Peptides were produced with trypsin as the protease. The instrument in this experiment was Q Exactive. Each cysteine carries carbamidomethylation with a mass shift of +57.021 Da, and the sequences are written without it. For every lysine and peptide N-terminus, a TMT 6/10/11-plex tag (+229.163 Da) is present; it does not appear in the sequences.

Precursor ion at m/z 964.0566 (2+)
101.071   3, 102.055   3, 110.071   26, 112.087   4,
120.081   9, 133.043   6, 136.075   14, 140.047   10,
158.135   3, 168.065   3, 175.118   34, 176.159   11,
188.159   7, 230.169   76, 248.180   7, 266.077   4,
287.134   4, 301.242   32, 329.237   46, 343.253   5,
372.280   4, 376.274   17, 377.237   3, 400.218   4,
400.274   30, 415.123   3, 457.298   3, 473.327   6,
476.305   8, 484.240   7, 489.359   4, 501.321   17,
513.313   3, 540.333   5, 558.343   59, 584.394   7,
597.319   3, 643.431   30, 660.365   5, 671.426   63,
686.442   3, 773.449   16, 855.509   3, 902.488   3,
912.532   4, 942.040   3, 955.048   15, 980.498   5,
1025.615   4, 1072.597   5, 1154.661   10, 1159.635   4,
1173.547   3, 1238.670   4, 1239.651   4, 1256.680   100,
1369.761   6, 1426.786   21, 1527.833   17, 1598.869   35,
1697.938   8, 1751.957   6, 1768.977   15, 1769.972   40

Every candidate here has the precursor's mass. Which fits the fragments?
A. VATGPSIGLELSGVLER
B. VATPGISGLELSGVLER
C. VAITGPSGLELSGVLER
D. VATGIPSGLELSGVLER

D

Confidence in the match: 0.99
Fragment ions: 102.055 -> immonium E | 112.087 -> immonium R-NH3 | 175.118 -> y1 | 230.169 -> cleaved tag | 287.134 -> y2-NH3 | 301.242 -> a1 | 329.237 -> b1 | 372.280 -> a2 | 400.218 -> y3-NH3 | 400.274 -> b2 | 473.327 -> a3 | 484.240 -> internal PSGLE | 501.321 -> b3 | 540.333 -> b4-H2O | 558.343 -> b4 | 597.319 -> internal PSGLEL | 643.431 -> a5 | 660.365 -> y6 | 671.426 -> b5 | 773.449 -> y7 | 855.509 -> b7 | 902.488 -> y8 | 912.532 -> b8 | 955.048 -> parent-H2O 2+ | 1025.615 -> b9 | 1072.597 -> y10 | 1154.661 -> b10 | 1159.635 -> y11 | 1238.670 -> y12-H2O | 1239.651 -> y12-NH3 | 1256.680 -> y12 | 1369.761 -> y13 | 1426.786 -> y14 | 1527.833 -> y15 | 1598.869 -> y16